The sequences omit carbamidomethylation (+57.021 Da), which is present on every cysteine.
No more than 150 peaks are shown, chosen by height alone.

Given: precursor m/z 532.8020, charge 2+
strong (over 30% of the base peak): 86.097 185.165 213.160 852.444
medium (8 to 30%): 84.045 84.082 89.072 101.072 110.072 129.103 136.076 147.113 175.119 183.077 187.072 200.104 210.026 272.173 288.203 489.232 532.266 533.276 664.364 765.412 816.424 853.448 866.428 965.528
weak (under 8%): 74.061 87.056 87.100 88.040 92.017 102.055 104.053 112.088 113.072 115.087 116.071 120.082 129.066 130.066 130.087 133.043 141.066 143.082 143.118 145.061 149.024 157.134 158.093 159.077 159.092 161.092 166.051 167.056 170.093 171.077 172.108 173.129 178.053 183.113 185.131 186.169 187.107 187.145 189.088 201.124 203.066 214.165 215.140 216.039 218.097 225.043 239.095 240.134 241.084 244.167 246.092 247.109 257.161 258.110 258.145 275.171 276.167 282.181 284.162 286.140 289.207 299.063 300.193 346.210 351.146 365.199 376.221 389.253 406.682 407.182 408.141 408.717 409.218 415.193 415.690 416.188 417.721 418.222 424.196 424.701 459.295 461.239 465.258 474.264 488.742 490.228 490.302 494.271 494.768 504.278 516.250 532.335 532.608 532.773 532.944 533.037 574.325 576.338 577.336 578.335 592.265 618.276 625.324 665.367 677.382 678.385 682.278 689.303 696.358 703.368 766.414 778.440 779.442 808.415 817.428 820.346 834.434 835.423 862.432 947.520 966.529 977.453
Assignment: VLSTSSTLTR
How sure: 0.99
Formula: C44H81N13O17 | Calculated monoisotopic mass: 1063.5873 Da | Protein match: Integrin beta-4 (ITGB4, P16144) | Measured neutral mass: 1063.589 Da
Ions assigned: y1 +R at 175.119, y2 +T at 276.167, y3 +L at 389.253, y4 +T at 490.302, y5 +S at 577.336, y6 +S at 664.364, y7 +T at 765.412, y8 +S at 852.444, y9 +L at 965.528, b2 +VL at 213.160, b3 +S at 300.193, y1-NH3 at 158.093, y8-H2O at 834.434, y8-NH3 at 835.423, y8-H2O^2 at 417.721, y9-H2O at 947.520, y9-H2O^2 at 474.264, b3-H2O at 282.181, a2 at 185.165, int. ST-CO at 161.092, int. ST-H2O at 171.077, int. LS-CO at 173.129, int. LS-H2O at 183.113, int. TL-CO at 187.145, int. ST at 189.088, int. LS at 201.124, int. TL at 215.140, immonium T at 74.061, immonium L/I at 86.097, immonium R-NH3 at 112.088, immonium L/I 13C at 87.100, a2 13C at 186.169, b2 13C at 214.165, y8-H2O^2 13C at 418.222, y5 13C at 578.335, y6 13C at 665.367, y7 13C at 766.414, y8 13C at 853.448, y9 13C at 966.529

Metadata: Species: Homo sapiens. Proteins were proteolysed with trypsin. The instrument in this experiment was Q Exactive HF.